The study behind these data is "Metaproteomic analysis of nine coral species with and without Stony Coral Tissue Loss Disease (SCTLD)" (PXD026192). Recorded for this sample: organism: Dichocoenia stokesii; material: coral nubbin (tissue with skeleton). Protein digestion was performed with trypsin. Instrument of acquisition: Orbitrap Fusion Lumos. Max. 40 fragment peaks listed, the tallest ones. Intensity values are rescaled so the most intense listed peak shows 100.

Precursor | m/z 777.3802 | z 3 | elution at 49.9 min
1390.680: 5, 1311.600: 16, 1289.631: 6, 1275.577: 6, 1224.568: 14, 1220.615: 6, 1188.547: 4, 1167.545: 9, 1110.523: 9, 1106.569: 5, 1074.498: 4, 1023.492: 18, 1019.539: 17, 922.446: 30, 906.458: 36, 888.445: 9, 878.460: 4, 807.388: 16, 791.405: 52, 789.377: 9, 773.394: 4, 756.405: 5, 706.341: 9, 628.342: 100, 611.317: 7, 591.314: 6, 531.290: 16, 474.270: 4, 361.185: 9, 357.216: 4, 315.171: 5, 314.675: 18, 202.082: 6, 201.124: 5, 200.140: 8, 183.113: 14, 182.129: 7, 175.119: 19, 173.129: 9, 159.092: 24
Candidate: KDLYAN[Deamidated]TVLSGGSTMYPGIADR
Conf.: 99%
PTMs: deamidation on N6
Calculated monoisotopic mass: 2329.1260 Da
Precursor mass error: -3.1 ppm
Bond coverage: 17 of 21
Observed mass: 2329.119 Da
Peak labels: {"173.129": "TV-CO internal", "175.119": "y1+", "183.113": "TV-H2O internal", "201.124": "TV internal", "202.082": "SGG internal", "314.675": "y6++", "357.216": "b3+", "361.185": "y3+", "474.270": "y4+", "531.290": "y5+", "591.314": "b5+", "611.317": "y6-NH3+", "628.342": "y6+", "706.341": "b6+", "773.394": "y7-H2O+", "789.377": "b7-H2O+", "791.405": "y7+", "807.388": "b7+", "878.460": "a8+", "888.445": "b8-H2O+", "906.458": "b8+", "922.446": "y8+", "1019.539": "b9+", "1023.492": "y9+", "1106.569": "b10+", "1110.523": "y10+", "1167.545": "y11+", "1220.615": "b12+", "1224.568": "y12+", "1289.631": "b13-H2O+", "1311.600": "y13+", "1390.680": "b14-H2O+"}